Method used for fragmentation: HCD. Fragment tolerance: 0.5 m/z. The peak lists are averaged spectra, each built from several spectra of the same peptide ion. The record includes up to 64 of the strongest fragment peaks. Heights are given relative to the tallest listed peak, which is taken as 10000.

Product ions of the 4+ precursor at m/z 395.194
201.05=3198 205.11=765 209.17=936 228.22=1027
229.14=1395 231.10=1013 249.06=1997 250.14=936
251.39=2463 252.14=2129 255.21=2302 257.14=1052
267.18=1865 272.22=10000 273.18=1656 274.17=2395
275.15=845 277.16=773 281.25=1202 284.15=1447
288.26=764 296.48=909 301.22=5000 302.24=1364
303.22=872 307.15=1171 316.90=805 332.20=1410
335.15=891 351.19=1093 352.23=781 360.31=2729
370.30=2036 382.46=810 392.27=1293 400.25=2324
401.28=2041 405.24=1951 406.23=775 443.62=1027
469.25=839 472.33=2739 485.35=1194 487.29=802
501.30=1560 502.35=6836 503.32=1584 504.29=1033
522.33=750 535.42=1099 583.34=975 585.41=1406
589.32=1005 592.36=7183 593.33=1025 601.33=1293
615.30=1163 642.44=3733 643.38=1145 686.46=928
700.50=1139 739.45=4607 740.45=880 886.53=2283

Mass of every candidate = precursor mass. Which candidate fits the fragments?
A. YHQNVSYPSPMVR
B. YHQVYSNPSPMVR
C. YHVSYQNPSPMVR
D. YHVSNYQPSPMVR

D: YHVSNYQPSPMVR. Per candidate, the matched b and y ions number 10 for A, 9 for B, 11 for C and 13 for D.

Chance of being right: 99%
Matched peaks: 502.35: y4; 301.22: b2 or b5^2+; 201.05: b3^2+; 274.17: y2; 400.25: b3; 405.24: y3; 503.32: y4 iso1; 601.33: b5; 589.32: y5; 583.34: b5-H2O; 686.46: y6; 469.25: b4-H2O; 487.29: b4